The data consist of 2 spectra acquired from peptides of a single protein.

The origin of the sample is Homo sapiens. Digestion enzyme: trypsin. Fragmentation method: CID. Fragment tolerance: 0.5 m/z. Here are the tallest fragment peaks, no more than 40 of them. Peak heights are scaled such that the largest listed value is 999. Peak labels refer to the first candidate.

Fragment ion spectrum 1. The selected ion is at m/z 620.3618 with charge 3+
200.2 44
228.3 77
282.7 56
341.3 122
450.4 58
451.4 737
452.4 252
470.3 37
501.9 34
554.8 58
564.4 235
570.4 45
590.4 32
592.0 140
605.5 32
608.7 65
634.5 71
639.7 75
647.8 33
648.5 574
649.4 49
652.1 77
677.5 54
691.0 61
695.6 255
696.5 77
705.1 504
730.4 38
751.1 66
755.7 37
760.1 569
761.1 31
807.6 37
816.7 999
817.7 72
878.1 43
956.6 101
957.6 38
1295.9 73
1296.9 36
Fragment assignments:
y1: 451.4
y2: 564.4
y2 2+: 282.7
y3: 677.5
y6 2+: 501.9
y7 2+: 570.4
y8 2+: 652.1
y9 2+: 695.6
y10 2+: 760.1
y11 2+: 816.7
b2: 228.3
b3: 341.3
b4: 470.3
b8: 956.6
b10 2+: 592.0
b11: 1295.9
b11 2+: 648.5
b12 2+: 705.1
y10-H2O 2+: 751.1
y11-H2O 2+: 807.6
a2: 200.2
y1 isotope: 452.4
b8 isotope: 957.6
b11 isotope: 1296.9
Best hit: NLLESYHVPELIK(tmtpro)
Confidence in the match: high, 99%

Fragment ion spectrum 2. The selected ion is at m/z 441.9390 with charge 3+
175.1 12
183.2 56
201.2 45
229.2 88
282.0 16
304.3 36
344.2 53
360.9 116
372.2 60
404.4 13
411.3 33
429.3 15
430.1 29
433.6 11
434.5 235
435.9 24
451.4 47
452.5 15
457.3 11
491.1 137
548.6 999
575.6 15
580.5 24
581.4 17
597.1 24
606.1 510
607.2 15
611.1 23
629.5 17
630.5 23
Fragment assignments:
y2 2+: 304.3
y3 2+: 360.9
y4 2+: 434.5
y5 2+: 491.1
y6 2+: 548.6
y7 2+: 606.1
b3: 344.2
a2: 201.2
b4 2+ or b2: 229.2
Best hit: LDDLFLK(tmtpro)R
Confidence in the match: high, 99%

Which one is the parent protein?
Leucine-rich PPR motif-containing protein, mitochondrial (LRPPRC, P42704).

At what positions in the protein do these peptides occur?
NLLESYHVPELIK (628-640), LDDLFLKR (1351-1358).

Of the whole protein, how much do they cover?
They cover 2% of the protein, 21 of its 1394 residues.